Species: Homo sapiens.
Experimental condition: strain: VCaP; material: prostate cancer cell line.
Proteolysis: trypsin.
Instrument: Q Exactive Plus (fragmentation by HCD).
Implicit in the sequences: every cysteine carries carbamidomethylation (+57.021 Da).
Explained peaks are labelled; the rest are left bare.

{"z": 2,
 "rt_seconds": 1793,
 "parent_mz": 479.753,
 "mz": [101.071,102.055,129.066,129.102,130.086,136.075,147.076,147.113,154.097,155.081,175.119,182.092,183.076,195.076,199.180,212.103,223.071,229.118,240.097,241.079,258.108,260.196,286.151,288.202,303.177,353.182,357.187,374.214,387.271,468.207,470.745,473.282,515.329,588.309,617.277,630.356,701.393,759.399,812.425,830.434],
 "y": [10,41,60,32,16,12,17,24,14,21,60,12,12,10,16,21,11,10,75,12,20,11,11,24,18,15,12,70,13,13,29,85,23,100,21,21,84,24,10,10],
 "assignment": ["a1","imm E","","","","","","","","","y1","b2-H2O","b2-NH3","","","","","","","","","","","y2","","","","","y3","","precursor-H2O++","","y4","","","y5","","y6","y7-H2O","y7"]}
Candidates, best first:
1. QAEDQVLR, confident
Modifications: none
Calculated mass: 957.4880 Da
Intensity explained: 26%
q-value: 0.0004
Measured neutral mass: 957.491 Da
Likely also present: EQLDVAQR, 2+, precursor 479.75. Ions: b2 258.108, y2 303.177, y3 374.214, y4 473.282, y5 588.309, y6 701.393